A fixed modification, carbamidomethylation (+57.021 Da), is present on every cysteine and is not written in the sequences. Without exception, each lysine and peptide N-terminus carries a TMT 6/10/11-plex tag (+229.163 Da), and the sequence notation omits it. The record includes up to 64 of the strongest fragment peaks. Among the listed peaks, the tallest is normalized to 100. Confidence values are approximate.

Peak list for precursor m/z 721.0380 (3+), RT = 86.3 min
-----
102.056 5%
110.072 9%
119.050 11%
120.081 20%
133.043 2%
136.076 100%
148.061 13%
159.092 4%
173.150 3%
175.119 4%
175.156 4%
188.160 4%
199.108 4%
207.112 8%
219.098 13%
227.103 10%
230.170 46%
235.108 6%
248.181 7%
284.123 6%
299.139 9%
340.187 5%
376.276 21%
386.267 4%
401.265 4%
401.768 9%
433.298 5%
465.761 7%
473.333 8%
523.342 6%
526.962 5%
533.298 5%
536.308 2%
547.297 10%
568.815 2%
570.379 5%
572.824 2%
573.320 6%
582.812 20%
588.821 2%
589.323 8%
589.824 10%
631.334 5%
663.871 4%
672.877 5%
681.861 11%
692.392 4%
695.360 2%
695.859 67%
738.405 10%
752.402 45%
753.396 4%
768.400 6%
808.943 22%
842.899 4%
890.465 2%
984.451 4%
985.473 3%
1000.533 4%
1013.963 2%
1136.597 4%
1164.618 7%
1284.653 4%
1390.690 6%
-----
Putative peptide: RHPYFYAPELLYYAE
Probability correct: 99%
Mods: only the fixed ones | Elemental formula: C103[13C]4H146N21[15N]O26 | Calculated monoisotopic mass: 2160.0883 Da | Error: +1.8 ppm | Explained intensity: 65% | Protein: Albumin (ALB, P49064) | Taxon: Felis catus | Observed mass: 2160.092 Da | Peptide ends: one end was not made by the enzyme | Stretches of unproven order: H2-F5
Peak identities:
-----
102.056 5% imm(E)
110.072 9% imm(H)
119.050 11% ?
120.081 20% imm(F)
133.043 2% ?
136.076 100% imm(Y)
148.061 13% y1+
159.092 4% ?
173.150 3% ?
175.119 4% ?
175.156 4% ?
188.160 4% ?
199.108 4% internal-PE-CO
207.112 8% internal-YA-CO
219.098 13% y2+
227.103 10% internal-PE
230.170 46% tag ion
235.108 6% internal-YA
248.181 7% ?
284.123 6% ?
299.139 9% ?
340.187 5% internal-PEL
376.276 21% ?
386.267 4% b1+
401.265 4% ?
401.768 9% ?
433.298 5% ?
465.761 7% b5++
473.333 8% ?
523.342 6% ?
526.962 5% ?
533.298 5% ?
536.308 2% ?
547.297 10% b6++
568.815 2% ?
570.379 5% ?
572.824 2% ?
573.320 6% ?
582.812 20% b7++
588.821 2% ?
589.323 8% ?
589.824 10% ?
631.334 5% b8++
663.871 4% ?
672.877 5% ?
681.861 11% ?
692.392 4% ?
695.360 2% ?
695.859 67% b9++
738.405 10% ?
752.402 45% b10++
753.396 4% ?
768.400 6% ?
808.943 22% b11++
842.899 4% ?
890.465 2% b12++
984.451 4% ?
985.473 3% ?
1000.533 4% ?
1013.963 2% ?
1136.597 4% ?
1164.618 7% b7+
1284.653 4% ?
1390.690 6% ?
-----

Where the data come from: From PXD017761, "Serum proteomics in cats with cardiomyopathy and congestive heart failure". Origin (species): Felis catus. The sample: material: serum. The sample was digested using trypsin. Instrument for these spectra: Q Exactive.